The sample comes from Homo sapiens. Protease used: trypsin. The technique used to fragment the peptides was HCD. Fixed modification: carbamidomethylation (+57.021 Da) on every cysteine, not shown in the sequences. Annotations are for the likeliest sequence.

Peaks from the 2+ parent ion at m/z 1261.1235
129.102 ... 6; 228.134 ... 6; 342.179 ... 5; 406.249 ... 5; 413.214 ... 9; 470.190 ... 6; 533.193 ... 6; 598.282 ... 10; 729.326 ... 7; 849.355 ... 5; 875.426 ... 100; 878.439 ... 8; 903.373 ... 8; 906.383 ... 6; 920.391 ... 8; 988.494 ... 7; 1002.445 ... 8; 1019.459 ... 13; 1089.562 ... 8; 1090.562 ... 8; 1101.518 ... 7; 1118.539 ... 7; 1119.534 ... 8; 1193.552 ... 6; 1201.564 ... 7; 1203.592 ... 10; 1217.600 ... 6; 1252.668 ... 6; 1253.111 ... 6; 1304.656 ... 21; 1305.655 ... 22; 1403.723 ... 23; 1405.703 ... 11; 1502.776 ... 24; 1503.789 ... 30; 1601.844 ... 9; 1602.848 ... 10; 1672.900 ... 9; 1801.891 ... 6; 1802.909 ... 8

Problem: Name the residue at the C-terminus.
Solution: Residue: lysine (K).

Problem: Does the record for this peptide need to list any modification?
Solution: Nope.

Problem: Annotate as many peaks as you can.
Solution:
- y3 +KMK, 406.249
- y7, 875.426
- y8 +I, 988.494
- y9 +T, 1089.562
- y10 +N, 1203.592
- y11 +T, 1304.656
- y12 +V, 1403.723
- y13 +V, 1502.776
- y14 +V, 1601.844
- y15 +A, 1672.900
- b2 +IN, 228.134
- b3 +N, 342.179
- b4 +A, 413.214
- b7 +CFE, 849.355
- b8 +A, 920.391
- b9 +V, 1019.459
- b10 +V, 1118.539
- b11 +V, 1217.600
- y1-H2O, 129.102
- b8-NH3, 903.373
- b9-NH3, 1002.445
- b10-NH3, 1101.518
- PQED internal, 470.190
- PQEDK internal, 598.282
- PQEDKM internal, 729.326
- y9 13C, 1090.562
- b10 13C, 1119.534
- y11 13C, 1305.655
- y13 13C, 1503.789
- y14 13C, 1602.848

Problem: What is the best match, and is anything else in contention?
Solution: INNACFEAVVVTNTIPQEDKMK [very strong]